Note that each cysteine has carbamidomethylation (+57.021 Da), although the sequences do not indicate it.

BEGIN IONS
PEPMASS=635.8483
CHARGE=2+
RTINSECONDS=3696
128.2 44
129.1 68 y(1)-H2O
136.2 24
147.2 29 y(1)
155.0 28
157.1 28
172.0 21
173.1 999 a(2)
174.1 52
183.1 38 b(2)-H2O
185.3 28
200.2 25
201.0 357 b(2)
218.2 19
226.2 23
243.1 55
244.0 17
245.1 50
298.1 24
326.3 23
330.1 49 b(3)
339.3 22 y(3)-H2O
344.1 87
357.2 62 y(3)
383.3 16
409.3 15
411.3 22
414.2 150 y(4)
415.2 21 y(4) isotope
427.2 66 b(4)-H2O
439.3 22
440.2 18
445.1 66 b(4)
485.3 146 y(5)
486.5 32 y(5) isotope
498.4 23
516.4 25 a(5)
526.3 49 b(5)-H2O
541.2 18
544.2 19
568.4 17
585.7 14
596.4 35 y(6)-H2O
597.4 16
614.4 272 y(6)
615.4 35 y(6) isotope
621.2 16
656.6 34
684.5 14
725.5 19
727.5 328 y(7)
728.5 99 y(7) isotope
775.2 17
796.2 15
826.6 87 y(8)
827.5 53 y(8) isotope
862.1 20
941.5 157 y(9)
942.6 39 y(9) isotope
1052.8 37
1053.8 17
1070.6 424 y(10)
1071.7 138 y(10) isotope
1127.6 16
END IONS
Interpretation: TVEDVIEAGPLK, probability 99%
Modifications: none | Calculated monoisotopic mass: 1269.6816 Da | Mass error: +0.3 ppm | Matched intensity: 80% | Bonds covered: 9 of 11 | Protein: Alcohol dehydrogenase (adhA, Q49134) | Location: 419-430 | Protein's organism: Methylorubrum extorquens | Stretches of unproven order: T1-V2, P10-L11

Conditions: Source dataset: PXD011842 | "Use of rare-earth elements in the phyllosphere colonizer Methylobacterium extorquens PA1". Sample species: Methylorubrum extorquens PA1. Experimental condition: strain: PA1; material: bacterial cells; setting: in planta (Arabidopsis thaliana phyllosphere). Proteolysis: trypsin. Precursors were fragmented using HCD; instrument: Orbitrap Fusion. Fragment masses are of low resolution, good to about 0.5 m/z.